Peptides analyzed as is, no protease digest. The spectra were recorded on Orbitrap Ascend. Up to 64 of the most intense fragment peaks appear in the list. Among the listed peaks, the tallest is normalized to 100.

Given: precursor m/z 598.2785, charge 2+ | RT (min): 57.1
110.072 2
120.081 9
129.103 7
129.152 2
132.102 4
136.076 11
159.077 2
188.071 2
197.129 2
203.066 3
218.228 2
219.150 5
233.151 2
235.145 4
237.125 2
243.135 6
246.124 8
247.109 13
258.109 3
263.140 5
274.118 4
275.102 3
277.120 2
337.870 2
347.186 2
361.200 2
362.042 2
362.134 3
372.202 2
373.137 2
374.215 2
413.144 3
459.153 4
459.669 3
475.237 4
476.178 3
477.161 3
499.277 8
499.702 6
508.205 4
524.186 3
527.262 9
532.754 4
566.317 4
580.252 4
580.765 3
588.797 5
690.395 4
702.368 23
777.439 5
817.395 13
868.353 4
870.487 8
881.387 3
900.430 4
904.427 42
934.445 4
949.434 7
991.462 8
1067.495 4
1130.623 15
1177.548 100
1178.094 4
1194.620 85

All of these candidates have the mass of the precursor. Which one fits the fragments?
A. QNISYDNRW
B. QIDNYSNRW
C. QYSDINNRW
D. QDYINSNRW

C, peptide QYSDINNRW. Totals of matched b and y ions: 4 for A, 4 for B, 7 for C and 4 for D.

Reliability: confident, 99%
Interpreted peaks: 361.200 is y2; 475.237 is y3; 702.368 is y5; 817.395 is y6; 904.427 is y7; 1067.495 is y8; 991.462 is b8; 274.118 is b2-H2O; 275.102 is b2-NH3; 362.134 is b3-NH3; 476.178 is b4-H2O; 477.161 is b4-NH3; 136.076 is imm(Y)